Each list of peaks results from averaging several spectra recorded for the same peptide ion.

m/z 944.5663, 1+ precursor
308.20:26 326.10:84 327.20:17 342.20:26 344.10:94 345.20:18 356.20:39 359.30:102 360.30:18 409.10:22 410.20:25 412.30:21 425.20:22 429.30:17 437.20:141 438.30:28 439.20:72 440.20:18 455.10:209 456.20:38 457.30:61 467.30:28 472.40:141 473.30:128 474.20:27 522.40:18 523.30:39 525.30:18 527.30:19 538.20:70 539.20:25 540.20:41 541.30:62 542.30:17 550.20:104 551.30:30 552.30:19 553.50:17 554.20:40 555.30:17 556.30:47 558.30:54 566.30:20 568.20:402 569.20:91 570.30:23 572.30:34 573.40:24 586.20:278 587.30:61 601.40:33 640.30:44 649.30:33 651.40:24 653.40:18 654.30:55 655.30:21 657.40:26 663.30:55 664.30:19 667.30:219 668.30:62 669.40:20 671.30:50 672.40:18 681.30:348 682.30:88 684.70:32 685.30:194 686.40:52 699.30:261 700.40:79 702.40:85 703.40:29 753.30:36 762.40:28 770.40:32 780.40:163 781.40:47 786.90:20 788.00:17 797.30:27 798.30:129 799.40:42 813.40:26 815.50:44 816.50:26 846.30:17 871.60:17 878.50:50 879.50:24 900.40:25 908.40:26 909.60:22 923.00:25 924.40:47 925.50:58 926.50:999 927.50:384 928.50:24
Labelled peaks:
mz,ion
359.30,y3
472.40,y4
702.40,y6
344.10,b3
586.20,b5
699.30,b6
798.30,b7
455.10,b4-H2O
568.20,b5-H2O
681.30,b6-H2O
780.40,b7-H2O
926.50,prec-H2O
360.30,y3 iso1
456.20,b4-H2O iso1
569.20,b5-H2O iso1
587.30,b5 iso1
682.30,b6-H2O iso1
700.40,b6 iso1
703.40,y6 iso1
781.40,b7-H2O iso1
799.40,b7 iso1
Sequence: EITEILVK
How sure: confident, 99%
PTMs: none
Molecular formula: C43H77N9O14
Source protein: Dihydrolipoyllysine-residue acetyltransferase component of pyruvate dehydrogenase complex (aceF, P06959)
Residues: 16-23
Order not fixed by the main ion series: E1-I2

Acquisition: The sample was prepared from Escherichia coli. Which fragmentation method? CID. Fragment masses are of low resolution, good to about 0.5 m/z.